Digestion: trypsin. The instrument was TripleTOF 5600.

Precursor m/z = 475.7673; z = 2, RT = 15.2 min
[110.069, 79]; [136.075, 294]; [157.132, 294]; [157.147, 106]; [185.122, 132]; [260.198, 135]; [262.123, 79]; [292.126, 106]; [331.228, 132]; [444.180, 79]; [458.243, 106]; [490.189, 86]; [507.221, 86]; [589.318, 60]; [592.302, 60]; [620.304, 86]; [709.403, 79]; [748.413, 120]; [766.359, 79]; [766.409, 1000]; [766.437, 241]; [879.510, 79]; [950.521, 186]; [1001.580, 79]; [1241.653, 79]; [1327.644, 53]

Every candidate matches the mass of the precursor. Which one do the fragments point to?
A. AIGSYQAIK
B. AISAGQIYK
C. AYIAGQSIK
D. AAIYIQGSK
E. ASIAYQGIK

A; AIGSYQAIK.

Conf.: fairly high, 95%
Marked peaks:
260.198	y2+
331.228	y3+
766.409	y7+
879.510	y8+
620.304	b6+
748.413	y7-H2O+
157.132	a2+
136.075	imm. Y